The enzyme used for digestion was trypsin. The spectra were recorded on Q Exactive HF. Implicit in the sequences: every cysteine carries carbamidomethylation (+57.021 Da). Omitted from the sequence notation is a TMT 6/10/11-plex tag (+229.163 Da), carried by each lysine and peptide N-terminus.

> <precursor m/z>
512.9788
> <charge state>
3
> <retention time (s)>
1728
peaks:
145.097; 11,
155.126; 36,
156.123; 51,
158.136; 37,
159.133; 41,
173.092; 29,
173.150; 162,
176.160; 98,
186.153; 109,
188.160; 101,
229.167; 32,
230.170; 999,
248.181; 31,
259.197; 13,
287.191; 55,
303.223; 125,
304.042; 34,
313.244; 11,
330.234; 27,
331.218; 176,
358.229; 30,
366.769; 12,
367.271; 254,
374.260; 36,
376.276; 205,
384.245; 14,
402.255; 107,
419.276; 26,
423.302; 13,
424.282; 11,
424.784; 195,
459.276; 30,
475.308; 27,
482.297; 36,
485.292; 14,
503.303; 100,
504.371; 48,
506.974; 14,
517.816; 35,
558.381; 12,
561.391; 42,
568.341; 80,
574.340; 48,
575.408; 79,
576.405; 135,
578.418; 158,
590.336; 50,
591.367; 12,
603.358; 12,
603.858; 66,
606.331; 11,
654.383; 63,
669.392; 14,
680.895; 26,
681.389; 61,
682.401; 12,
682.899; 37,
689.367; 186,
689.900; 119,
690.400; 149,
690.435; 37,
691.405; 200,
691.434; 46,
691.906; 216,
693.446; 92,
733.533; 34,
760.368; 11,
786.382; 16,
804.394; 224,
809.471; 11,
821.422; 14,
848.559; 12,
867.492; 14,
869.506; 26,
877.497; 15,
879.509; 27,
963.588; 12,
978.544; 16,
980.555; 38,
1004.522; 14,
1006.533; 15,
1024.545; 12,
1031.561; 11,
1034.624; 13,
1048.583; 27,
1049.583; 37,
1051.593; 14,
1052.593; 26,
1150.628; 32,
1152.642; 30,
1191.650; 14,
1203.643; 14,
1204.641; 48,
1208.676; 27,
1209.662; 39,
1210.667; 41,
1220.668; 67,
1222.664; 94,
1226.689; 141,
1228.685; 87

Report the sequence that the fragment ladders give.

Precursor m/z = 512.9788, charge = 3+, neutral mass = 1535.915 Da.

y ions, from the C-terminus, starting at water plus a proton (19.018):
y1 376.276: +357.258 = K(+229.16)
y2 733.533: +357.257 = K(+229.16)
y3 848.559: +115.026 = D
y4 963.588: +115.029 = D
y5 1034.624: +71.036 = A
Last y ion to MH+: 502.30 = an unread stretch

Take a proton (1.007) as the start and read the b series from the N-terminus:
b1 331.218: +330.211 = T with the terminal +229.16
b2 402.255: +71.037 = A
b3 503.303: +101.048 = T
b4 574.340: +71.037 = A
b5 689.367: +115.027 = D
b6 804.394: +115.027 = D
The whole peptide (MH+ - H2O) lies 714.52 above the last b ion, matching a mass that would fit K(+229.16) + K(+229.16)

The matching peptide is TATADDKK; 1535.913 Da is its calculated mass.

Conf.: very strong
Peak assignments:
230.170: intact tag
303.223: a1
331.218: b1
367.271: y2++
374.260: a2
376.276: y1
384.245: b2-H2O
402.255: b2
424.784: y3++
475.308: a3
482.297: y4++
485.292: b3-H2O
503.303: b3
506.974: p-H2O+++
517.816: y5++
568.341: y6++
574.340: b4
603.858: y7++
689.367: b5
733.533: y2
786.382: b6-H2O
804.394: b6
848.559: y3
963.588: y4
1034.624: y5